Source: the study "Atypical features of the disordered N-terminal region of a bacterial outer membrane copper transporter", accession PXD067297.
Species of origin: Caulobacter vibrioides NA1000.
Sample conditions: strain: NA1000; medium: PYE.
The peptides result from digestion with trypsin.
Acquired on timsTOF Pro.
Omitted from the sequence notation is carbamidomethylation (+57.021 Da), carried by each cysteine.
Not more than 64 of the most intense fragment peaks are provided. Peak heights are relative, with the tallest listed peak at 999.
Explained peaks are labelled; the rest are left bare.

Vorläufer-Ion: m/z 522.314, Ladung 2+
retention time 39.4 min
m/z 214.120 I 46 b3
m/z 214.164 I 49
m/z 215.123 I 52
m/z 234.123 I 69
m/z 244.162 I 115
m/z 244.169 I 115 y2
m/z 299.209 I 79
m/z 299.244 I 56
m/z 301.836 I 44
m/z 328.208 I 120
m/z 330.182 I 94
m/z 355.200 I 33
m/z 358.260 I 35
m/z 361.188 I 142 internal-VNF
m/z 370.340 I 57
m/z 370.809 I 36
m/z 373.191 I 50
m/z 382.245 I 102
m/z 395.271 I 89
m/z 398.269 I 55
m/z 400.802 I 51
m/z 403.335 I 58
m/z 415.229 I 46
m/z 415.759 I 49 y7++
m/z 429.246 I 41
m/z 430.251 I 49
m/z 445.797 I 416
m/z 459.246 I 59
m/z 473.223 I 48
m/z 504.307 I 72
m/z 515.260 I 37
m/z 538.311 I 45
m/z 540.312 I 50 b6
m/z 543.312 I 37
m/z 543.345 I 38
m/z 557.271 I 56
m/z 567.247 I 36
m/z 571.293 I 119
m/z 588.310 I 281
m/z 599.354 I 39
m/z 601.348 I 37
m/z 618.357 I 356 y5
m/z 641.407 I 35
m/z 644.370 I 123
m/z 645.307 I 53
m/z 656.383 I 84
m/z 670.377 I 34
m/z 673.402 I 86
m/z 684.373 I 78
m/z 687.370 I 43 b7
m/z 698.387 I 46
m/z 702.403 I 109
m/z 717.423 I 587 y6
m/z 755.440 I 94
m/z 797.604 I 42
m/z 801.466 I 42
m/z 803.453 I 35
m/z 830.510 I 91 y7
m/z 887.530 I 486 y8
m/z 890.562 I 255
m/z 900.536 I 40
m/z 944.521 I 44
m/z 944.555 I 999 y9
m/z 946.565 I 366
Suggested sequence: VGGLVNFIPK
Conf.: high
Next best: none
Molecular formula: C50H82N12O12 | Matched intensity: 41% | Protein: TonB dependent receptor (CCNA_02743, A0A0H3C9W4) | Neutral mass: 1042.613 Da